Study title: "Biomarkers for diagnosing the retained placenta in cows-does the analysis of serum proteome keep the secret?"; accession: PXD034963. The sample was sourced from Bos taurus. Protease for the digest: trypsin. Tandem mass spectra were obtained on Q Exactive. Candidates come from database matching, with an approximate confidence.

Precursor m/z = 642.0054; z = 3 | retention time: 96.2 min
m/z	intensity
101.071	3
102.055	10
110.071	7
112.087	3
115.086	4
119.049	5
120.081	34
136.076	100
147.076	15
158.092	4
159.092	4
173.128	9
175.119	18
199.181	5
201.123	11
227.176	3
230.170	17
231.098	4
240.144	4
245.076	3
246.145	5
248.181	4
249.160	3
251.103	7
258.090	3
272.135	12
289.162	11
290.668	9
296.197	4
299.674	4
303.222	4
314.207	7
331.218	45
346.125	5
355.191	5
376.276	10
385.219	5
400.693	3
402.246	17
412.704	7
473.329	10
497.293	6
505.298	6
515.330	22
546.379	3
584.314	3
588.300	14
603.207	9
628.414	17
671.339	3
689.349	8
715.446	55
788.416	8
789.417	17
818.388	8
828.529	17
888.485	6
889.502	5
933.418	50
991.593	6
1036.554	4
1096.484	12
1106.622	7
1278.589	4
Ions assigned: [(175.119, "y1"), (289.162, "y2"), (402.246, "y3"), (515.330, "y4"), (628.414, "y5"), (715.446, "y6"), (828.529, "y7"), (991.593, "y8"), (1106.622, "y9"), (158.092, "y1-NH3"), (272.135, "y2-NH3"), (385.219, "y3-NH3"), (173.128, "int(LS-CO)"), (199.181, "int(LI-CO)"), (201.123, "int(LS)"), (227.176, "int(LI)"), (245.076, "int(ED)"), (258.090, "int(PC[Carbamidomethyl])"), (296.197, "int(LSL-H2O)"), (314.207, "int(LSL)"), (102.055, "E immonium"), (112.087, "R-NH3 immonium"), (136.076, "Y immonium"), (230.170, "intact tag")]
Proposed sequence: [TMT6plex]-MPC[Carbamidomethyl]AEDYLSLILNR [90%]
Calculated mass: 1922.9797 Da
Precursor error: +7.6 ppm
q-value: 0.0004
Protein match: Albumin (ALB, B0JYQ0)
Protein positions: 469-482
Precursor neutral mass: 1922.994 Da
Order taken from the database: M1-E5